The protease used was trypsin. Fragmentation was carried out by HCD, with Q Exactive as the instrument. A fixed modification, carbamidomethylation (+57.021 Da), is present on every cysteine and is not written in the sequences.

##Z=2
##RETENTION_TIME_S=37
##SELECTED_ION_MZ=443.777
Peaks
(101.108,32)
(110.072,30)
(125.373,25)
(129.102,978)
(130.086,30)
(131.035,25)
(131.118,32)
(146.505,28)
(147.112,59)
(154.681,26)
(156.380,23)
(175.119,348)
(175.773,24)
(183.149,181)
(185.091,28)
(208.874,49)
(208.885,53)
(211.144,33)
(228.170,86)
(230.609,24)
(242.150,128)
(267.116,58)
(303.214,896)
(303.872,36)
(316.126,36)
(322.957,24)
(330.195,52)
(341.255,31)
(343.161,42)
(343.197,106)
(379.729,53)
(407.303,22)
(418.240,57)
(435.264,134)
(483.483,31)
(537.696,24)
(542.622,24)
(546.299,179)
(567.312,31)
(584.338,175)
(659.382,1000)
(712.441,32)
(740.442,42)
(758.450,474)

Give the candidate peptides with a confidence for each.
KVLQDKR, probability 99%

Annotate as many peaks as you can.
a1: 101.108
y1: 175.119
b2-NH3: 211.144
b2: 228.170
internal LQ: 242.150
y2: 303.214
y5++: 330.195
b3: 341.255
y6++: 379.729
y3: 418.240
p-NH3++: 435.264
y4: 546.299
b5-NH3: 567.312
b5: 584.338
y5: 659.382
b6: 712.441
y6-H2O: 740.442
y6: 758.450